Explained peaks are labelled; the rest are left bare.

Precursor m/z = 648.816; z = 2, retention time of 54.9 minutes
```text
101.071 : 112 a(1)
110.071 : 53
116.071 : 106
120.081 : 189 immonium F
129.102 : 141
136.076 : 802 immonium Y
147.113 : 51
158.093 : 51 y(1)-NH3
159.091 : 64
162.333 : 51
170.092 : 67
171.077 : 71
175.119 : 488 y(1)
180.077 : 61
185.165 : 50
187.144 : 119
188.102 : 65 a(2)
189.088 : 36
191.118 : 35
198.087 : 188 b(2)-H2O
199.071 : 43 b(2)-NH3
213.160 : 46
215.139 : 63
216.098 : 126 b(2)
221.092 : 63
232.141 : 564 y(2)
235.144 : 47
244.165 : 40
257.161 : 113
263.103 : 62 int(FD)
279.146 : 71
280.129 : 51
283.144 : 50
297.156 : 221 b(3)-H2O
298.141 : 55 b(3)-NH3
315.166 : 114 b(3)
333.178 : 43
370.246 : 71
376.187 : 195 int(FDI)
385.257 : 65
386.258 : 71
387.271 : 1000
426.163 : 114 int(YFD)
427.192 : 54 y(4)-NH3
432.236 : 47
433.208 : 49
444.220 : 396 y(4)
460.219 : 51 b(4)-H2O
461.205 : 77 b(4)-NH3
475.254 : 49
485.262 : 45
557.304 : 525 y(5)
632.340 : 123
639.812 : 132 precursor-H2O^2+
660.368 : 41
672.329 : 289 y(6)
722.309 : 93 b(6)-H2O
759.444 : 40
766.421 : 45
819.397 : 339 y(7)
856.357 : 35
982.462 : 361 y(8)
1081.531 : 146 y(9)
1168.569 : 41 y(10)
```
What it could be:
#1 QSVYFDIPDGR [confident]
Mods: none
Monoisotopic mass: 1295.6146 Da
Observed mass: 1295.617 Da

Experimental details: Organism: Maribacter sp. MAR_2009_72. The sample: strain: MAR_2009_72 (DSM 29384); material: cells; medium: HaHa_100V with 0.3 g/L casamino acids; treatment: galactose; dose: 2 g/L; time: harvest at OD600 0.25. Proteolysis: trypsin. These are HCD spectra acquired on Q Exactive HF.